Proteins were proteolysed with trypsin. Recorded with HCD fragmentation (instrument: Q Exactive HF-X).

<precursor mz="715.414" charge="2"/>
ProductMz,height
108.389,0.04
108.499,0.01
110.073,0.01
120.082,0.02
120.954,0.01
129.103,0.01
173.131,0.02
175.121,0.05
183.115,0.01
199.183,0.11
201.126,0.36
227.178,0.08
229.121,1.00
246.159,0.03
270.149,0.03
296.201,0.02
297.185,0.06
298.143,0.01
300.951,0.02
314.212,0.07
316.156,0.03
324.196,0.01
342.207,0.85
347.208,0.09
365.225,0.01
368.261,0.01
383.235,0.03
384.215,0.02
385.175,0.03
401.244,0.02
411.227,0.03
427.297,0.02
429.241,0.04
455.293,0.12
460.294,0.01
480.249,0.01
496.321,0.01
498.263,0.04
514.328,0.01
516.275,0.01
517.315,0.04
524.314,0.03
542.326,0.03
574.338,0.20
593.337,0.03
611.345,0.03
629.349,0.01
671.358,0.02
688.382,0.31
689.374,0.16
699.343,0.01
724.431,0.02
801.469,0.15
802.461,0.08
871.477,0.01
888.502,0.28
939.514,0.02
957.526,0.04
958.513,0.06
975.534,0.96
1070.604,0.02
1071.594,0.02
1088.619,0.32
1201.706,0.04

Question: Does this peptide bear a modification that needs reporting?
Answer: None to report.

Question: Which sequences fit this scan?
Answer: DLLISSINGGITAR
Estimated probability: 99%
Other possibilities: none close

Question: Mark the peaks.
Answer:
- 175.121: y1
- 199.183: LL-CO internal
- 201.126: a2
- 227.178: LL internal
- 229.121: b2
- 246.159: y2
- 314.212: a3
- 324.196: b3-H2O
- 342.207: b3
- 347.208: y3
- 401.244: LISS internal
- 427.297: a4
- 455.293: b4
- 460.294: y4
- 514.328: a5
- 517.315: y5
- 524.314: b5-H2O
- 542.326: b5
- 574.338: y6
- 611.345: b6-H2O
- 671.358: y7-NH3
- 688.382: y7
- 724.431: b7-H2O
- 801.469: y8
- 871.477: y9-NH3
- 888.502: y9
- 957.526: y10-H2O
- 958.513: y10-NH3
- 975.534: y10
- 1070.604: y11-H2O
- 1071.594: y11-NH3
- 1088.619: y11
- 1201.706: y12

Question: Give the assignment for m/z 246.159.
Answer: Peak at m/z 246.159, assigned y2: the last 2 residues (AR), charge 1+.

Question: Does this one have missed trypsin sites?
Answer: None were missed.

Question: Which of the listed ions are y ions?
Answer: y1, y2, y3, y4, y5, y6, y7, y8, y9, y10, y11 and y12.